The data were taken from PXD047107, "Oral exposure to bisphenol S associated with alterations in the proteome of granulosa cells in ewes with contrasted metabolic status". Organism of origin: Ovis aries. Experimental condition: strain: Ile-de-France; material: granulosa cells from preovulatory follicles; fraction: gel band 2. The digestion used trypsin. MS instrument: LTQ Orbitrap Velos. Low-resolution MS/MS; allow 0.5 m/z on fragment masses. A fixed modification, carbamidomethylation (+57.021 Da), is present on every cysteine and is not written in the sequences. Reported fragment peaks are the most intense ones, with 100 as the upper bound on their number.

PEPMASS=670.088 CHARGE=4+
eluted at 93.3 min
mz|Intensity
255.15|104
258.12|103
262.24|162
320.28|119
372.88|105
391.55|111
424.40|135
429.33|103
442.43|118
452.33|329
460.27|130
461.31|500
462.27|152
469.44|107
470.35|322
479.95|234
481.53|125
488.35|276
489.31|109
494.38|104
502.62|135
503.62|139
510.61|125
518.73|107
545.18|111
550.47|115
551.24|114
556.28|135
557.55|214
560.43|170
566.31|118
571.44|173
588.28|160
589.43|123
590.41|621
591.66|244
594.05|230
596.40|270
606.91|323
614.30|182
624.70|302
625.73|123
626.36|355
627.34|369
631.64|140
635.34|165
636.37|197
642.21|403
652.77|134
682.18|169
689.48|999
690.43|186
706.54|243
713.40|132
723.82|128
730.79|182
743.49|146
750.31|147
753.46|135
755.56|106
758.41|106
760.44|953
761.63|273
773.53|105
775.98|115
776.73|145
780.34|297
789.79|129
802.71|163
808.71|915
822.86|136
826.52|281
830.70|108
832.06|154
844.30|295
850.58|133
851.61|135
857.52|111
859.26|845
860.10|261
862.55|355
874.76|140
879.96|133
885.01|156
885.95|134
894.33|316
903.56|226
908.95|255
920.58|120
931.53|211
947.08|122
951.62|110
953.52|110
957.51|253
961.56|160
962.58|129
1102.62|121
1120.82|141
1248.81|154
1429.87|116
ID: STLSVTCLVTGFYPDYIAVEWQK - 99%
Modified residues: only the fixed ones
Formula: C124H185N27O37S
Calculated mass: 2676.3145 Da
Explained intensity: 37%
Bonds covered: 10 of 22
Observed mass: 2676.323 Da
Residues whose order the peaks leave open: S1-V5, T6-L8, F12-Y13, P14-I17, W21-K23
Assignments: {"y3": 461.31, "y3 13C": 462.27, "b5-H2O": 470.35, "b5": 488.35, "b5 13C": 489.31, "b11++": 560.43, "y4": 590.41, "y5": 689.48, "y5 13C": 690.43, "y11++ or b13-H2O++": 706.54, "y6-NH3": 743.49, "y6": 760.44, "y6 13C": 761.63, "y13++": 808.71, "y14++": 859.26, "b8": 862.55, "b16-H2O++": 894.33, "b9": 961.56, "y10 or b12-H2O": 1248.81, "b13": 1429.87}